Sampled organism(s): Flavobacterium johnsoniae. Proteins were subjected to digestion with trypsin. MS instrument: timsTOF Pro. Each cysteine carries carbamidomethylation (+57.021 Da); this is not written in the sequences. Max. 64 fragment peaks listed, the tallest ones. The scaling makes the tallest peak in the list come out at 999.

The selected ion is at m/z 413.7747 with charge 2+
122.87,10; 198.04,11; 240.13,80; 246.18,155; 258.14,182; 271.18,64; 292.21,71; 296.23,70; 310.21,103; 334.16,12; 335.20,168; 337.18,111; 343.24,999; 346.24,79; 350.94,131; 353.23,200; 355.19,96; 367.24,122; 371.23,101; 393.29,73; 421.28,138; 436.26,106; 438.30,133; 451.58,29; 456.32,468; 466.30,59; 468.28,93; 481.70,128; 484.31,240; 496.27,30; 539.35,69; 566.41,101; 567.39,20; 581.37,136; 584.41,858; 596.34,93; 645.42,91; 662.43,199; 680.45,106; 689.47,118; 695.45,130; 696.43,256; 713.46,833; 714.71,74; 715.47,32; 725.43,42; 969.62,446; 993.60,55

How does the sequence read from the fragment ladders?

Precursor: m/z 413.7747; charge: 2+; neutral mass: 825.535 Da.

y ladder (C-terminus first), start = water + proton (19.018):
y2 246.18: +227.16 = a gap that may be K + V (this step gives no order)
y3 343.24: +97.06 = P
y4 456.32: +113.08 = L/I
y5 584.41: +128.09 = K
y6 713.46: +129.05 = E
Subtracting the last y ion from MH+: 113.08 = L/I

We read the b series from the N-terminus, starting from a proton (1.007):
b ion 371.23: +370.22 = unidentified residues
b ion 484.31: +113.08 = L/I
b ion 581.37: +97.06 = P
The last b ion falls 227.16 short of MH+ minus water, which corresponds to a gap that may be K + V (this step gives no order)

Reading, N- to C-terminus: LEKLP<227.16> (unresolved stretches are given as masses). L is written for L/I.

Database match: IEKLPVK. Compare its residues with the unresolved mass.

VK accounts for the 227.16 gap (calc. 227.163).
Total: 825.532 Da calculated, 825.535 Da from the precursor.

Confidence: very high, 98%
Peak identities:
- 246.18: y2
- 310.21: LPV internal
- 343.24: y3
- 371.23: b3
- 456.32: y4
- 466.30: b4-H2O
- 468.28: EKLP internal
- 484.31: b4
- 567.39: y5-NH3
- 581.37: b5
- 584.41: y5
- 662.43: b6-H2O
- 695.45: y6-H2O
- 696.43: y6-NH3
- 713.46: y6